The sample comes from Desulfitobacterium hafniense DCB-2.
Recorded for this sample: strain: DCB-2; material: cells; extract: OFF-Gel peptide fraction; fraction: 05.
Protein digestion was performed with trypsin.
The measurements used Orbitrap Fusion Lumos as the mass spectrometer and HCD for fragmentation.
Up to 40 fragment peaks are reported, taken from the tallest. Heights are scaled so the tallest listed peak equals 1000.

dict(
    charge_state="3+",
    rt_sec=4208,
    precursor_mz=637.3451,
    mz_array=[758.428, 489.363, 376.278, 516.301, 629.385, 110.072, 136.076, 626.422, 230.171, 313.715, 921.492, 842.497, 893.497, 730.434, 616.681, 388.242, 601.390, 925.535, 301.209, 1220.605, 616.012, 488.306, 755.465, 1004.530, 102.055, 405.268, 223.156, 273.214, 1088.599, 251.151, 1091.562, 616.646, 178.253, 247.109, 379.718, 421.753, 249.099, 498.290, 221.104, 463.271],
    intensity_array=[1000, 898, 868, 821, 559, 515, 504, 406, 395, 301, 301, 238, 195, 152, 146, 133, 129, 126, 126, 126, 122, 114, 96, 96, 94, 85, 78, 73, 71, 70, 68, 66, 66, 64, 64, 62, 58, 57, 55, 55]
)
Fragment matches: 102.055: immonium E, 110.072: immonium H, 136.076: immonium Y, 223.156: int HL-CO, 230.171: whole tag, 251.151: int HL, 273.214: a1, 301.209: b1, 313.715: y3^2, 376.278: y1, 388.242: b2, 421.753: y5^2, 488.306: a3, 489.363: y2, 498.290: b3-H2O, 516.301: b3, 601.390: a4, 616.012: precursor-CH4SO^3, 626.422: y3, 629.385: b4, 730.434: a5, 755.465: y4, 758.428: b5, 842.497: y5, 893.497: a6, 921.492: b6, 925.535: y6-CH4SO, 1004.530: b7-CH4SO, 1088.599: y7-CH4SO, 1091.562: b8-CH4SO, 1220.605: b9-CH4SO
Sequences that fit:
1) (+229.16)-ASQIEYM(+15.99)SEHLK(+229.16) (99%)
Modified residues: a TMT 6/10/11-plex tag on the N-terminus, oxidation on M7 and a TMT 6/10/11-plex tag on K12
Calculated monoisotopic mass: 1909.0021 Da
Share of listed intensity explained: 93%
Bond coverage: 11 of 11
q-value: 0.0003
Observed mass: 1909.013 Da